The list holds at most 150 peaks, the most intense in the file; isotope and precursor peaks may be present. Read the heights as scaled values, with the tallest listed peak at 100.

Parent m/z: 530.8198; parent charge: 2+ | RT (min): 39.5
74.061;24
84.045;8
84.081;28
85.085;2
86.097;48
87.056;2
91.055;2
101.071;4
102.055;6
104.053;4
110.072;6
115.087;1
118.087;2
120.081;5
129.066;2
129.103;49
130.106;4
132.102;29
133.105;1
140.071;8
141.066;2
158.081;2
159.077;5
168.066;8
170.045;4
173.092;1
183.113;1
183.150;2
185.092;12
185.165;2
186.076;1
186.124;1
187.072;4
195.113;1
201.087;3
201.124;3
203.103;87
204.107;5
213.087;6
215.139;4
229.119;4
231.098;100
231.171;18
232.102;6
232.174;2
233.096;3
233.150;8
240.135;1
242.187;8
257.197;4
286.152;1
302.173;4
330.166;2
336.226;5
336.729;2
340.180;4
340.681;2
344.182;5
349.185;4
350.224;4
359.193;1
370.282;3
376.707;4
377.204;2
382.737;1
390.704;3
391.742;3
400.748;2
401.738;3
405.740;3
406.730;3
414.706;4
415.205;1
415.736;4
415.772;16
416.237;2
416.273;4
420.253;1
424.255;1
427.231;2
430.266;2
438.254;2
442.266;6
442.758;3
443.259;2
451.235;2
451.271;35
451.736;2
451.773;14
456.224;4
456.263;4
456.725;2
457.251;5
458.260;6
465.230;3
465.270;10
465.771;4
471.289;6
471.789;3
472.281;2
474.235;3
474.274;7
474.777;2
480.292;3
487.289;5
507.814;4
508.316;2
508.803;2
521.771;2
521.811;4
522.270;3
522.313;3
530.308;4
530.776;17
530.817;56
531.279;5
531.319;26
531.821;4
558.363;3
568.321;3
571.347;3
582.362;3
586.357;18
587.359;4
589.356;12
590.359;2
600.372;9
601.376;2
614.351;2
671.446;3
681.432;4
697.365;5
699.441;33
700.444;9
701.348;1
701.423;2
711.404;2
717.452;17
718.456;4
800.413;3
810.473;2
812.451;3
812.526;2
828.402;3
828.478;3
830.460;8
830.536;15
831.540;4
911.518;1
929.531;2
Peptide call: TEIKKTEVL
Confidence: near certain
PTMs: none
Formula: C47H85N11O16
Monoisotopic mass: 1059.6176 Da
Share of listed intensity explained: 64%
Bond coverage: 8 of 8
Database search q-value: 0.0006
Protein match: RuvB-like 1 (RUVBL1, Q9Y265)
Residues: 104-112
Taxon: Homo sapiens
Fragment ions:
b2 231.098
a2 203.103
p^2 530.817
imm L/I 86.097
y6-H2O 699.441
y1 132.102
imm K-NH3 84.081
p^2 M+1 531.319
a1 74.061
y2 231.171
y6 717.452
y7^2 415.772
y7 830.536
y5 589.356
b8^2 465.270
b5 600.372
y6-H2O M+1 700.444
imm E-H2O 84.045
int. IK 242.187
b7 830.460
b2-H2O 213.087
y8-H2O^2 471.289
imm E 102.055
int. KTEV 458.260
b2 M+1 232.102
b3 344.182
a2 M+1 204.107
int. KKTE 487.289
p-H2O^2 521.811
p^2 M+2 531.821
b7^2 415.736
y6 M+1 718.456
b8-H2O^2 456.263
b8^2 M+1 465.771
y6-H2O^2 350.224
y7^2 M+1 416.273
int. KK 257.197
int. EV 229.119
y7 M+1 831.540
b7-H2O 812.451
p-H2O^2 M+1 522.313
y5-H2O 571.347
y8^2 480.292
b7-H2O^2 406.730
int. IKK 370.282
int. EV-CO 201.124
y8-H2O^2 M+1 471.789
b5-H2O 582.362
b4 472.281
y5 M+1 590.359
int. TEV 330.166
b8 929.531
b6 701.423
b5 M+1 601.376
b7^2 M+1 416.237
imm K-NH3 M+1 85.085
y2 M+1 232.174
y7-H2O 812.526
y1 M+1 133.105
int. KTE 359.193
b8-H2O 911.518

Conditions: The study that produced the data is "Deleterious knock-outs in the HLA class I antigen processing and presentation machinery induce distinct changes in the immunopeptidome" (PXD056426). The sample was taken from Homo sapiens. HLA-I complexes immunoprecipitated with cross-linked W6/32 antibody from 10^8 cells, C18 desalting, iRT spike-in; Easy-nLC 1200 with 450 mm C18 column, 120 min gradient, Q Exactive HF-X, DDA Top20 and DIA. Recorded for this sample: strain: HAP1; material: cultured cells; extract: HLA class I immunopeptides (W6/32 immunoprecipitation). Digestion enzyme: none used. Note that fragmentation was by HCD.